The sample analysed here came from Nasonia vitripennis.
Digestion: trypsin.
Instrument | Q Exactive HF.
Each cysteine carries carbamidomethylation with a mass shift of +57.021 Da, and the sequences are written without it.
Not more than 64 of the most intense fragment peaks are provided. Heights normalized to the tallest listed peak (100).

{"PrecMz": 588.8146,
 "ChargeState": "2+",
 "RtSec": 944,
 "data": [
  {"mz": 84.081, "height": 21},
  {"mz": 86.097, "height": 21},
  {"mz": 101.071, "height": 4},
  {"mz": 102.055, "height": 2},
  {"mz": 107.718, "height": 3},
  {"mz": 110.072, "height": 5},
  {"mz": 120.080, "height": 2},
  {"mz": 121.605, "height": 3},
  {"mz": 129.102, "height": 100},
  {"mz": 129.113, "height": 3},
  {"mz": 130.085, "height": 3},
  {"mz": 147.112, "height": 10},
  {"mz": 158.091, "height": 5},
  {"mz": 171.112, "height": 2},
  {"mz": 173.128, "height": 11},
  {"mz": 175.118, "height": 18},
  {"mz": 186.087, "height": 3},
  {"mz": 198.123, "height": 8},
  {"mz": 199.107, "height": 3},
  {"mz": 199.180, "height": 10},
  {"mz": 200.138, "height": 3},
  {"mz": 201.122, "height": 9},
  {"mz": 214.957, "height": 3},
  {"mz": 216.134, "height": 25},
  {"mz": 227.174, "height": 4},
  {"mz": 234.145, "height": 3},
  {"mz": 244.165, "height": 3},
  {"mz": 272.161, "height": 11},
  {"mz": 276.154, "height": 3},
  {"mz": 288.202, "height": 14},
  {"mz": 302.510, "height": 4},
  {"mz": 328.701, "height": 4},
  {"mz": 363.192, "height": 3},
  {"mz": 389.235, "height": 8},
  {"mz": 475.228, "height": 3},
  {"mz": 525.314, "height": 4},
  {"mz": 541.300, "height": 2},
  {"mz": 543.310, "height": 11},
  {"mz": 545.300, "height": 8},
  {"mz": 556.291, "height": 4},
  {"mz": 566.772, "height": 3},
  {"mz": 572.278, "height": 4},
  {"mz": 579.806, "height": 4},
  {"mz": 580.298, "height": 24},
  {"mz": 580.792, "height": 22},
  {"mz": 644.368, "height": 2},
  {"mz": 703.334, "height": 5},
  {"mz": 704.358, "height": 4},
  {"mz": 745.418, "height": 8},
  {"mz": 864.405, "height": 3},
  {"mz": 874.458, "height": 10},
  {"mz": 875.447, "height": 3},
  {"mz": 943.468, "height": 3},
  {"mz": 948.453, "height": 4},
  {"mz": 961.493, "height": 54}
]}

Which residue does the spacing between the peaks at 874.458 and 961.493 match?
The gap comes to 87.035. The residue that fits is serine (S), residue mass 87.032.

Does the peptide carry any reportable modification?
None.

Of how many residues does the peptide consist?
10 residues in total.

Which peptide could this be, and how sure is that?
SKSETVQELR
Confidence in the match: 99%

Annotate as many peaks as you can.
175.12 → y1
288.20 → y2
545.30 → y4
644.37 → y5
745.42 → y6
874.46 → y7
961.49 → y8
216.13 → b2
158.09 → y1-NH3
198.12 → b2-H2O
199.11 → b2-NH3
579.81 → parent-H2O(2+)
580.30 → parent-NH3(2+)
84.08 → imm K-NH3
86.10 → imm L/I
101.07 → imm Q
102.06 → imm E
129.11 → imm R

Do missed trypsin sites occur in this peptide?
The number of missed sites is 1: after K2.

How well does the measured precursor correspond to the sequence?
Computed m/z 588.8146, giving 0.0 ppm error.

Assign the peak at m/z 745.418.
m/z 745.418 is y6: the last 6 residues (TVQELR), charge 1+.

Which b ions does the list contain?
b2.